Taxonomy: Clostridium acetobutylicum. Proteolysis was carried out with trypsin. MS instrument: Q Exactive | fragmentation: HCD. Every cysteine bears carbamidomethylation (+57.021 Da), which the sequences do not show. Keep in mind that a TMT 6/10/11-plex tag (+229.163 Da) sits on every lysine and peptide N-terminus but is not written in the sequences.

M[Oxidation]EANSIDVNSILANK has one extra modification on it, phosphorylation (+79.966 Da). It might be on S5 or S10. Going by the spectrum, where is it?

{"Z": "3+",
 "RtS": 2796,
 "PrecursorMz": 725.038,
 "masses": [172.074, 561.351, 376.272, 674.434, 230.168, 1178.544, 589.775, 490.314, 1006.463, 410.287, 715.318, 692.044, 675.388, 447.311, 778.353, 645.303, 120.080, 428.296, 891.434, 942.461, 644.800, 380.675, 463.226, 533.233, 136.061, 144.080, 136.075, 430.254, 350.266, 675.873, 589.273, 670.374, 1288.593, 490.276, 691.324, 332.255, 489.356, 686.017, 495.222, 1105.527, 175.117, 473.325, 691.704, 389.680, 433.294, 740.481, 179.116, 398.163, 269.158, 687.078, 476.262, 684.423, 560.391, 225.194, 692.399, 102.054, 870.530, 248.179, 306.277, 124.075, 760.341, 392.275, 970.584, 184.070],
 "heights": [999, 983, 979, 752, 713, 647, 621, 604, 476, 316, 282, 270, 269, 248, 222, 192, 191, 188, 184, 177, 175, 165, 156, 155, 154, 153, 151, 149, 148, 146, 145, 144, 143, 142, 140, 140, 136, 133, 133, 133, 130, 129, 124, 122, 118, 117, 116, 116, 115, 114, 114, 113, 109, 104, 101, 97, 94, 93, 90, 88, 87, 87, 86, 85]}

The modified site is S10, giving M[Oxidation]EANSIDVNS[Phospho]ILANK. The observation of b5 at 778.353, b6 at 891.434 and b7 at 1006.463 is consistent with S10 and inconsistent with S5.

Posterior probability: 99%
Peaks accounted for: 102.054 -> imm(E) | 230.168 -> whole tag | 376.272 -> y1 | 490.314 -> y2 | 561.351 -> y3 | 674.434 -> y4 | 691.324 -> b4 | 760.341 -> b5-H2O | 778.353 -> b5 | 891.434 -> b6 | 942.461 -> b7-CH4SO | 970.584 -> y7-H3PO4 | 1006.463 -> b7 | 1105.527 -> b8 | 1288.593 -> b10-H3PO4